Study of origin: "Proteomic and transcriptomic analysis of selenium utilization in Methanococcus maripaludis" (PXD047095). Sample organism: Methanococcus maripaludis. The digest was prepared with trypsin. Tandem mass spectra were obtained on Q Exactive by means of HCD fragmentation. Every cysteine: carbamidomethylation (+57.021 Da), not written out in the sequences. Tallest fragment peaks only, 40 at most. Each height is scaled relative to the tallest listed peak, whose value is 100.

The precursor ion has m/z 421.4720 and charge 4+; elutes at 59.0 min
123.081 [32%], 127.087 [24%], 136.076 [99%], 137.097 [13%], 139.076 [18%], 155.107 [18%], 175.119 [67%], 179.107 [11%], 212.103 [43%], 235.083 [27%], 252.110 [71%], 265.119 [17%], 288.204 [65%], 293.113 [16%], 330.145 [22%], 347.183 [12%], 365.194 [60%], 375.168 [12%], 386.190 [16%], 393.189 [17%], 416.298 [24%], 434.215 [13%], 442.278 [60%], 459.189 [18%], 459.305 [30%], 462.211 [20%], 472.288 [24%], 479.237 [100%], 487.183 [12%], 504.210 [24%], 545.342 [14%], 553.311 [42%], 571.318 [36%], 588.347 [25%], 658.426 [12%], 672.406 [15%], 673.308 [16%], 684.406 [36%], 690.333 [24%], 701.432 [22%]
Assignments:
  175.119 y1
  288.204 y2
  459.305 y3
  588.347 y4
  701.432 y5
  252.110 b2
  365.194 b3
  479.237 b4
  690.333 b6
  442.278 y3-NH3
  571.318 y4-NH3
  684.406 y5-NH3
  235.083 b2-NH3
  347.183 b3-H2O
  462.211 b4-NH3
  673.308 b6-NH3
  212.103 int(NP)
  265.119 int(YE-CO)
  293.113 int(YE)
  375.168 int(PNY)
  504.210 int(PNYE)
  136.076 imm. Y
Assignment: NHLNPNYELEK[+43.0058]LR 0.90
Precursor mass error: +3.1 ppm
Backbone bonds with an ion: 9 of 12
Precursor neutral mass: 1681.859 Da
Residues whose order the peaks leave open: N1-H2, P5-N6, Y7-E8